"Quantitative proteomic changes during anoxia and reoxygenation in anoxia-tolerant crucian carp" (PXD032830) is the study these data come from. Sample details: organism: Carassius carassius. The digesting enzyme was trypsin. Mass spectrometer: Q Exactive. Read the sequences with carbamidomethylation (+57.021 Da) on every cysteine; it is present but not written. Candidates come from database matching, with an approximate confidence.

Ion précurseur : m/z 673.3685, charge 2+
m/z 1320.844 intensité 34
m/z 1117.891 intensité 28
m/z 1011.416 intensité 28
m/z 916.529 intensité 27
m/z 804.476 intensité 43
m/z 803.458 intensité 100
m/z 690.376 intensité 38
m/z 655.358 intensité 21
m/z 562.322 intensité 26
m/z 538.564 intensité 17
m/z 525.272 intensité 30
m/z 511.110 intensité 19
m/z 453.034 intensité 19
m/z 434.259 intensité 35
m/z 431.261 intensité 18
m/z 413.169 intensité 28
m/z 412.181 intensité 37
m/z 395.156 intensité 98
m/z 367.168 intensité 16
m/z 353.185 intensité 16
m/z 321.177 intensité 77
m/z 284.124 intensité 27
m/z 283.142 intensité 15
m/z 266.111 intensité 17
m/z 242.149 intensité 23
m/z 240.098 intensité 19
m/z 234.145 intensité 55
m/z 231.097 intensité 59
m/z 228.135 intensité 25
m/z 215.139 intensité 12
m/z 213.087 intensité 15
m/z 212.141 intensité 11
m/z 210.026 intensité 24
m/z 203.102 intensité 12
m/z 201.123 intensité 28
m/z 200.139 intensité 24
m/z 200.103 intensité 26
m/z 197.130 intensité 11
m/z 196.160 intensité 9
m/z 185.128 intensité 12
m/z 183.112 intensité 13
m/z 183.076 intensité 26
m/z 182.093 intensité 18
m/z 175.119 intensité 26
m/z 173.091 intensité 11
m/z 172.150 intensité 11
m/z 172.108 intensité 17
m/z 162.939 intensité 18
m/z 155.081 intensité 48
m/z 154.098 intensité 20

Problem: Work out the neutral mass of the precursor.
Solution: That works out to 1344.722 Da: (m/z − 1.00728) × 2.

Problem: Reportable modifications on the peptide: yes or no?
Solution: No, there is none to report.

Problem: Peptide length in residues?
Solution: 12 amino acid residues.

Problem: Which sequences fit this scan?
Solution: QATEILQQLSSK 0.99

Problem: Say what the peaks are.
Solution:
234.15 y2
321.18 y3
434.26 y4
562.32 y5
690.38 y6
803.46 y7
200.10 b2
182.09 b2-H2O
183.08 b2-NH3
283.14 b3-H2O
284.12 b3-NH3
412.18 b4-H2O
413.17 b4-NH3
525.27 b5-H2O
172.11 a2
155.08 internal AT-H2O
173.09 internal AT
183.11 internal LS-H2O
201.12 internal LS
203.10 internal TE-CO
213.09 internal TE-H2O
231.10 internal TE
242.15 internal LQ

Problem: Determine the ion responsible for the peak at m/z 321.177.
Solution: m/z 321.177 is assigned as y3, that is, the last 3 residues (SSK), charge 1+.

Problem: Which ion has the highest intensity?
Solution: The ion at m/z 803.458 is y7, corresponding to the last 7 residues (LQQLSSK), charge 1+.